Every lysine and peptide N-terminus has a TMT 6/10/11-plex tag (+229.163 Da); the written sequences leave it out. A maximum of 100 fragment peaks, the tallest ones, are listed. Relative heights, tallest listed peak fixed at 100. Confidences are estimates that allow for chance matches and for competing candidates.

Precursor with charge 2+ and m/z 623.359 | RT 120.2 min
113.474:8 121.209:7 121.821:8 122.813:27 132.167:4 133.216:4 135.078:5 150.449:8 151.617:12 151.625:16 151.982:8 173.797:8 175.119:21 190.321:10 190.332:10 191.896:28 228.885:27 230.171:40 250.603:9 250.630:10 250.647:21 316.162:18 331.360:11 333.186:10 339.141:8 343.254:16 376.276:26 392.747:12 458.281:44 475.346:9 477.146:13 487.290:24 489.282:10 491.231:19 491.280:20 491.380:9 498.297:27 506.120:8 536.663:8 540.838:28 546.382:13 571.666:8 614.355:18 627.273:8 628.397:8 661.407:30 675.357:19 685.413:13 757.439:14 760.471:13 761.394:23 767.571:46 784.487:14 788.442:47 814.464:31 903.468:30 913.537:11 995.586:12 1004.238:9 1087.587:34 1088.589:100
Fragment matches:
175.119 y1 +R
333.186 y3 +GT
489.282 y5 +GV
675.357 y6 +W
788.442 y7 +I
903.468 y8 +D
343.254 b1 +I
458.281 b2 +D
757.439 b4 +IW
814.464 b5 +G
913.537 b6 +V
316.162 y3-NH3
614.355 precursor-H2O(2+)
230.171 intact tag
Top hit: IDIWGVGTR 99%
Modifications: only the fixed ones
Elemental formula: C54[13C]4H93N14[15N]O15
Calculated monoisotopic mass: 1244.7080 Da
Bond coverage: 7 of 8
Neutral mass: 1244.703 Da
Residues whose order the peaks leave open: G7-T8

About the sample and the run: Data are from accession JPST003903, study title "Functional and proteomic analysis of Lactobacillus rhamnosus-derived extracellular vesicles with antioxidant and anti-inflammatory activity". The sample was obtained from Lacticaseibacillus rhamnosus. Recorded for this sample: strain: BS-Pro-8 (KCTC 15876BP); material: bacterial vesicles (extracellular vesicles and cell-derived vesicles, pooled); method: TMT 6-plex, nano-LC C18, Orbitrap Exploris 480; tmt channels: extracellular vesicles and cell-derived vesicles. The proteins underwent trypsin digestion. Fragmentation method: HCD.